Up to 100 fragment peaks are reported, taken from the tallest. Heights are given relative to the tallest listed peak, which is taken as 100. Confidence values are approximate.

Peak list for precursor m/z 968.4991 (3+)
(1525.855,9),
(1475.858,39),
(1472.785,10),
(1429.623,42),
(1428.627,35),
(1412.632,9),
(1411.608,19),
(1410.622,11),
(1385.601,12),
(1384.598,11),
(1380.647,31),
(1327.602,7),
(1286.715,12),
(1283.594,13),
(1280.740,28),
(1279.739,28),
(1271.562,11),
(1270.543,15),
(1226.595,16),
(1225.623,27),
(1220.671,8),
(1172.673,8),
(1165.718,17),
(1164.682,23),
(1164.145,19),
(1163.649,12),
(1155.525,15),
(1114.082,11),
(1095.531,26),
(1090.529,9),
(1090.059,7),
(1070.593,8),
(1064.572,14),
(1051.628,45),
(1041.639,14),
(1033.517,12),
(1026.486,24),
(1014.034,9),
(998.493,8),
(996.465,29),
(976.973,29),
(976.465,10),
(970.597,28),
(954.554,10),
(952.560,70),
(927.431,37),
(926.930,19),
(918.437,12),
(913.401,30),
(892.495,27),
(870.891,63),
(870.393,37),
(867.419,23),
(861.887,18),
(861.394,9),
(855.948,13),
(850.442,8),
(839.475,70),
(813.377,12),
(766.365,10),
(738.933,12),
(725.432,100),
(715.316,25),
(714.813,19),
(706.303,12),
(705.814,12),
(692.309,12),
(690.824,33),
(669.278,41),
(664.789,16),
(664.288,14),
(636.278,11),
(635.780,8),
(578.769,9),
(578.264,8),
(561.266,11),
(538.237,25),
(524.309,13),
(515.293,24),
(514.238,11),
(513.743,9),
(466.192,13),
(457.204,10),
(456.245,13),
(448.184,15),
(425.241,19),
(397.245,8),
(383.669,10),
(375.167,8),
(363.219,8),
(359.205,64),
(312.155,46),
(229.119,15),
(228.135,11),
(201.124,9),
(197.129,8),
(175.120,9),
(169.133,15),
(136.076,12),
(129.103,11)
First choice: RHEDMPFLEDGTPVDIVLNPLGVPSR, probability 99%
Mods: none
Chemical formula: C128H203N35O40S
Taxon: Cellulophaga lytica
Assignments: int. PV-CO (169.133), y1 (175.120), int. PV (197.129), int. DI-CO (201.124), int. LN (228.135), int. DI (229.119), int. PVD (312.155), y3 (359.205), y7++ (363.219), b6++ (383.669), int. PVDI (425.241), b7++ (457.204), b8++ (513.743), y5 (515.293), int. PVDIV (524.309), b4 (538.237), b9++ (578.264), b9++ isotope (578.769), b10++ (635.780), b10++ isotope (636.278), b11++ (664.288), b11++ isotope (664.789), b5 (669.278), b12-H2O++ (705.814), b12-NH3++ (706.303), b12++ (714.813), b12++ isotope (715.316), y7 (725.432), y8 (839.475), b15-H2O++ (861.394), b15-NH3++ (861.887), b15++ (870.393), b15++ isotope (870.891), b7 (913.401), b16++ (926.930), b16++ isotope (927.431), y9 (952.560), b17++ (976.465), a8 (998.493), b8 (1026.486), y10 (1051.628), b9 (1155.525), b10 (1270.543), y12 (1279.739), y12 isotope (1280.740), b12-H2O (1410.622), b12-NH3 (1411.608), b12 (1428.627), b12 isotope (1429.623), y14 (1475.858)

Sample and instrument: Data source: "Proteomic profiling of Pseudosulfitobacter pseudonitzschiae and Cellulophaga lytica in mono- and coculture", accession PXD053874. Organisms in this study: Cellulophaga lytica and Pseudosulfitobacter pseudonitzschiae. The sample: material: cells from agar colonies; medium: RMAR agar (1.2% agar). Digest: trypsin. For these measurements the instrument was Orbitrap Exploris 480 and fragmentation was done by HCD.